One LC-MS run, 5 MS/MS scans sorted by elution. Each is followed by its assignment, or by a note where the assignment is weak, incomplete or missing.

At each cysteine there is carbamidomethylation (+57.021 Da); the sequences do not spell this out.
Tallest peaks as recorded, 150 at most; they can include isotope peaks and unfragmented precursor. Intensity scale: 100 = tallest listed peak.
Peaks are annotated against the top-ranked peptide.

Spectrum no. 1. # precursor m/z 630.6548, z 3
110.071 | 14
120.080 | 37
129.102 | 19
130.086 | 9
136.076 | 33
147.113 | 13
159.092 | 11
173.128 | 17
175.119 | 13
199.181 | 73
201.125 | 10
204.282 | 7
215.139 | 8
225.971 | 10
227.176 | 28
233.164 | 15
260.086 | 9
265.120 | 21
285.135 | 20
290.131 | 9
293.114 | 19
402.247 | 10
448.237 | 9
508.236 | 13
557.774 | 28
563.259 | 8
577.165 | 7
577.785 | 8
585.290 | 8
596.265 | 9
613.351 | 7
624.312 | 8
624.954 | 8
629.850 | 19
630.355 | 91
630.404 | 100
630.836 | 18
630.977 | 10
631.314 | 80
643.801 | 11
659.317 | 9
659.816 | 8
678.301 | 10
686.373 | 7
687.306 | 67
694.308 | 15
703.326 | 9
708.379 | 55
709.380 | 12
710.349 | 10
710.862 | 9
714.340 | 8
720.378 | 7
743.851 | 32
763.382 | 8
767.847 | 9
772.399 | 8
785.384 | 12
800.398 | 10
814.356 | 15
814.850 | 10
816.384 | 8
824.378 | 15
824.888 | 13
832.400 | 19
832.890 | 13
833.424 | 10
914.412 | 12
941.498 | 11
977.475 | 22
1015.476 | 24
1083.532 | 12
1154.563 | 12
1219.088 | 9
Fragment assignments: no assignments
Putative peptide: unknown
Neutral mass: 1888.943 Da

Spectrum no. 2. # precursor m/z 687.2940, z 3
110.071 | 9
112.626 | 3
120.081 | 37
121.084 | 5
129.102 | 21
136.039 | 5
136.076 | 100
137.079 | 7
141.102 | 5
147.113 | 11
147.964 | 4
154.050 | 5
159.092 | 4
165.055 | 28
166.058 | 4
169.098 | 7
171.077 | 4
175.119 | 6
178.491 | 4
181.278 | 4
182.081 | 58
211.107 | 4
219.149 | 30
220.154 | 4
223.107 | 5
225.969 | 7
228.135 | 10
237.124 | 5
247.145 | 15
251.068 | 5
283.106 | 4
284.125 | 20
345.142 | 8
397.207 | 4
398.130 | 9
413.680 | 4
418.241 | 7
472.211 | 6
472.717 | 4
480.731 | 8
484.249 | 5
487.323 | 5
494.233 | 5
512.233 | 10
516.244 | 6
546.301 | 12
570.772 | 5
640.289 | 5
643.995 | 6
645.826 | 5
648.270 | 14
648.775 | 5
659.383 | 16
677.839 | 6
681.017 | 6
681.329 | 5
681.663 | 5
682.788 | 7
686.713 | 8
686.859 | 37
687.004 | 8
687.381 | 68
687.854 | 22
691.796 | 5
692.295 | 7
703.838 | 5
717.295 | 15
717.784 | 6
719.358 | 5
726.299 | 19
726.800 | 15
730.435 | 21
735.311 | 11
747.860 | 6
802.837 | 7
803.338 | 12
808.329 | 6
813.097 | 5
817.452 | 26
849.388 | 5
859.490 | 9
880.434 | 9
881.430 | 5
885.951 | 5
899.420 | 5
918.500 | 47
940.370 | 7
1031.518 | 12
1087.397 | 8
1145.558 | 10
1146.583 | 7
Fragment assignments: no assignments
Putative peptide: unknown
Neutral mass: 2058.860 Da
Several fragments fit a peptide of similar m/z: INKEDNVM[Oxidation]AITSALQTAAR [z=3] - y1 175.119, b2 228.135, y4 418.241, y5 546.301, y6 659.383, y8 817.452, y9 918.500

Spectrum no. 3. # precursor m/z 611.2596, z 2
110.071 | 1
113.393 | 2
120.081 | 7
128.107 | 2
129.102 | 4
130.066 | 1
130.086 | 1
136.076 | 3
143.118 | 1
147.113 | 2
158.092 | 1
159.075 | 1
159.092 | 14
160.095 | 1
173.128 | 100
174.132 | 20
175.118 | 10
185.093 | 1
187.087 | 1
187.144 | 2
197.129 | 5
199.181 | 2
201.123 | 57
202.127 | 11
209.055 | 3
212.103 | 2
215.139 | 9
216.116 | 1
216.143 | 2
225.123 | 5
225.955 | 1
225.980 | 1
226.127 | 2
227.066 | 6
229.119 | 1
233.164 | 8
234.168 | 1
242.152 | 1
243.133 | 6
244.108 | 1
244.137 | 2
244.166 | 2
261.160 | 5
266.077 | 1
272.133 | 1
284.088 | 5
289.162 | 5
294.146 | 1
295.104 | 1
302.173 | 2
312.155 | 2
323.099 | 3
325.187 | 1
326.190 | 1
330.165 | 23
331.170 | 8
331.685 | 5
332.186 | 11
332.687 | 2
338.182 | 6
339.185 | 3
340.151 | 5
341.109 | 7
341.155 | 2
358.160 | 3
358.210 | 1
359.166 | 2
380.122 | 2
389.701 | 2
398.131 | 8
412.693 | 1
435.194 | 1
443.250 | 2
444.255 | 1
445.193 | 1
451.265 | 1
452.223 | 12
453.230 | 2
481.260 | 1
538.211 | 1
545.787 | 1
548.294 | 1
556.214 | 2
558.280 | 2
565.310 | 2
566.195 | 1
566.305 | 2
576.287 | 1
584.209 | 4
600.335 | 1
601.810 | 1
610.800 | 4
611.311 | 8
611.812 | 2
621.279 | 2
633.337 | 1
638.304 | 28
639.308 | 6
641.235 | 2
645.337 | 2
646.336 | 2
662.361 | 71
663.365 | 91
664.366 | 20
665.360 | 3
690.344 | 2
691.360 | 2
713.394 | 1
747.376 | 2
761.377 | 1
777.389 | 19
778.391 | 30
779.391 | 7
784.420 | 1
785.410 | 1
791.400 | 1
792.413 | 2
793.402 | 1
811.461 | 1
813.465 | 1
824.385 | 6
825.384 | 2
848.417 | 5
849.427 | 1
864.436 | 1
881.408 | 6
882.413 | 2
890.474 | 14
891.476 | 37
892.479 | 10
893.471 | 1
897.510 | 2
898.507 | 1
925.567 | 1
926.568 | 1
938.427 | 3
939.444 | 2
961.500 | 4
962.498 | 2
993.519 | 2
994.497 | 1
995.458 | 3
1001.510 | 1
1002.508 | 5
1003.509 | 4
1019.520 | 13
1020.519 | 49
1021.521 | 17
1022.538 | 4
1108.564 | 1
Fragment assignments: no assignments
Putative peptide: unknown
Neutral mass: 1220.505 Da
Several fragments fit a peptide of similar m/z: SLELDPNLYR [z=2] - y1 175.118, b2 201.123, b3 330.165, y2 338.182, b4 443.250, y3 451.265, b5 558.280, y4 565.310, y5 662.361, y6 777.389, y7 890.474, y8 1019.520

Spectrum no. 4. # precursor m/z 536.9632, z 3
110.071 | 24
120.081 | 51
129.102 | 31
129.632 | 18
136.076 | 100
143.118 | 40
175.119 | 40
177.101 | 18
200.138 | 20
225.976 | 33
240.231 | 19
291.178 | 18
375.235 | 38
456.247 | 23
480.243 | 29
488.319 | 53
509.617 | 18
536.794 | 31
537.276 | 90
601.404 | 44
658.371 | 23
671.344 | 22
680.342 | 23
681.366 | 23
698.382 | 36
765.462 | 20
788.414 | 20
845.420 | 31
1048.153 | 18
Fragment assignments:
m/z 120.081: b2-NH3(2+)
m/z 136.076: imm Y
m/z 175.119: y1
m/z 375.235: y3
m/z 488.319: y4
m/z 537.276: internal M[Oxidation]YLL
m/z 601.404: y5
m/z 698.382: b6
m/z 845.420: b7
Putative peptide: RVAELEM[Oxidation]YLLLSR
Estimated probability: 0.98
Monoisotopic mass: 1607.8705 Da
Matched intensity: 51%
Neutral mass: 1607.868 Da

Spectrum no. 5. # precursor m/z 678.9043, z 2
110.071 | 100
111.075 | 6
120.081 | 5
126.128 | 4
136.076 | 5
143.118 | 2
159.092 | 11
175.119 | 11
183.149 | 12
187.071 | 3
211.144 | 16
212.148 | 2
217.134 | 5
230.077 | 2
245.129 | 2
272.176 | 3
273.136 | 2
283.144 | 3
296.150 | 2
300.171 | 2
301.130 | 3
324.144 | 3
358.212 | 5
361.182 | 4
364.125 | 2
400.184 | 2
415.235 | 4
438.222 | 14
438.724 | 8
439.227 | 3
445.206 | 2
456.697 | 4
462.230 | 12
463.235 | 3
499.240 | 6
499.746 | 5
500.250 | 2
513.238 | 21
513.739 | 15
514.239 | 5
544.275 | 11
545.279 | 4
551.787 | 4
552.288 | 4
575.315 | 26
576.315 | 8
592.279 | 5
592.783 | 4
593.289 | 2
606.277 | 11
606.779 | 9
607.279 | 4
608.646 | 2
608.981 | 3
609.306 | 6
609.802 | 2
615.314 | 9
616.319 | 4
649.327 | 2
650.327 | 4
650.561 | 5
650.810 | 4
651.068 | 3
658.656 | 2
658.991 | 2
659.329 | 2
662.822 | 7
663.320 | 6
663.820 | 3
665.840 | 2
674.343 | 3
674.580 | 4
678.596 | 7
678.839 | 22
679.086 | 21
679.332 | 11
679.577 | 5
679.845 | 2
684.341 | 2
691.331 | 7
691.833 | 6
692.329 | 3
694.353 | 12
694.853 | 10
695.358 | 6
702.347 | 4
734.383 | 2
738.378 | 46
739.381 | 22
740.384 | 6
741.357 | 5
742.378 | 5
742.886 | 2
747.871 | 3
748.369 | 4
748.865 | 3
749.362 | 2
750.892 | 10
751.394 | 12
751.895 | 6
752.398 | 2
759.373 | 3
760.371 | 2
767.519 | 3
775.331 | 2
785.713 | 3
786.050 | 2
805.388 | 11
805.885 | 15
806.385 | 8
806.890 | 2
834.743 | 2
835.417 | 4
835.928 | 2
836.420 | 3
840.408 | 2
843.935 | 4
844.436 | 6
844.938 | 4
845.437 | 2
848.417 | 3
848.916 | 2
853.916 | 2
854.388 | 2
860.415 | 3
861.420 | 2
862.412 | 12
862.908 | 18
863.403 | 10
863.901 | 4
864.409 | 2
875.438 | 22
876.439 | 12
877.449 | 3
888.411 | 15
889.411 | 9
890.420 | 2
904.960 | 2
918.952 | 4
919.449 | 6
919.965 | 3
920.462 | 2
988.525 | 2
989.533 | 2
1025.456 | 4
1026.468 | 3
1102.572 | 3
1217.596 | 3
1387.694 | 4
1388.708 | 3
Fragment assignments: no assignments
Putative peptide: no reliable match
Neutral mass: 1355.794 Da

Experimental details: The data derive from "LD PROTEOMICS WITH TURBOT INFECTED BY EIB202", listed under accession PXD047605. The sample was taken from Scophthalmus maximus. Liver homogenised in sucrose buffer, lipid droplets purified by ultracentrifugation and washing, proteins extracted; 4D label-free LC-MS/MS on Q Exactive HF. Recorded for this sample: material: liver lipid droplets; time: 48 hours post-injection; treatment: PBS injection (control). The proteins had been digested by trypsin. The instrument was Q Exactive HF, and the fragmentation method was HCD.